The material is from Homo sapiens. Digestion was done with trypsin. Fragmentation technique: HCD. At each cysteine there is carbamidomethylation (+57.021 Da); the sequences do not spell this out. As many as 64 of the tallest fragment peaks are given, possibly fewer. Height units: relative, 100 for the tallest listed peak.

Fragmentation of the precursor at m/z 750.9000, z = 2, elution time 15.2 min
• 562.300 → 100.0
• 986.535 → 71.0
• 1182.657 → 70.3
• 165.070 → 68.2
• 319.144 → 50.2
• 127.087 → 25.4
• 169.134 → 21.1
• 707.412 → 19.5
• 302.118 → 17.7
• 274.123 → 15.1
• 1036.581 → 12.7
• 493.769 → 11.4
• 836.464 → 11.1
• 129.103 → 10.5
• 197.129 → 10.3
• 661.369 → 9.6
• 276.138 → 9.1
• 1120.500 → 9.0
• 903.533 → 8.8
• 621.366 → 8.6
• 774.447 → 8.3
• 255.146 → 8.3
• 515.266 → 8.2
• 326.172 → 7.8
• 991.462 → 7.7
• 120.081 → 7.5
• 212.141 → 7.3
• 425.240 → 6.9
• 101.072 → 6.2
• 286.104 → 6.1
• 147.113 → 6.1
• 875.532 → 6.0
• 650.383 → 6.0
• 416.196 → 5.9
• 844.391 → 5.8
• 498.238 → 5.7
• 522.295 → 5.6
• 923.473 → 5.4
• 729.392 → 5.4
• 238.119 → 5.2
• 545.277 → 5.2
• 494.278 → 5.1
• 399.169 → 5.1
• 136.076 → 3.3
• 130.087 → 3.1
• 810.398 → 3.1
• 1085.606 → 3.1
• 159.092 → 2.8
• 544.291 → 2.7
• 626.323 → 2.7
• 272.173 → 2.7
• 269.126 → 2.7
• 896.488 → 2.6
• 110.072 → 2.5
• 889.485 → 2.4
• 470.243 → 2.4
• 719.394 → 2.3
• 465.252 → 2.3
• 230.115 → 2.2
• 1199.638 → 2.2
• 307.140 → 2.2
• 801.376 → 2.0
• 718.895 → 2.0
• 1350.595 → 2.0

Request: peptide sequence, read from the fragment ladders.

The precursor's neutral mass is 1499.785 Da, given m/z 750.9000 and charge 2+.

y ladder, starting at 19.018 for water plus a proton, read from the C-terminus:
y1 147.113: +128.095 = K
y 465.252: +318.139 = a stretch of undetermined residues
y 562.300: +97.048 = P
y 661.369: +99.069 = V
y 774.447: +113.078 = L/I
y 889.485: +115.038 = D
y 986.535: +97.050 = P
y 1085.606: +99.071 = V
y 1182.657: +97.051 = P
Remainder from the last y ion to MH+: 318.14 = a stretch of undetermined residues

b series from the N-terminal end, starting value H+ (1.007):
b 319.144: +318.137 = a stretch of undetermined residues
b 416.196: +97.052 = P
b 515.266: +99.070 = V

So far the sequence reads <318.137>PVPDLVP<318.139>K, with masses in place of the unread parts. Mass does not tell L from I, so L stands for either.

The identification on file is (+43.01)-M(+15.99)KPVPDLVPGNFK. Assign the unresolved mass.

(+43.01)-M(+15.99)K accounts for the 318.137 gap (calc. 318.136).
GNF accounts for the 318.139 gap (calc. 318.133).
The peptide's calculated mass is 1499.781 Da.

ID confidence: almost certain
Fragment assignments: immonium F 120.08 | y1-H2O 129.10 | y1-NH3 130.09 | y1 147.11 | internal PV-CO 169.13 | internal PV 197.13 | b2-CH4SO 255.15 | internal PGN 269.13 | b2-NH3 302.12 | b2 319.14 | internal PDL 326.17 | b3-NH3 399.17 | b3 416.20 | internal VPDL 425.24 | y4 465.25 | y9^2 493.77 | b4-NH3 498.24 | b4 515.27 | internal PVPDL 522.30 | y5-NH3 545.28 | y5 562.30 | internal PVPDLV 621.37 | y6 661.37 | y7 774.45 | y8 889.49 | y9 986.54 | y10 1085.61 | y11 1182.66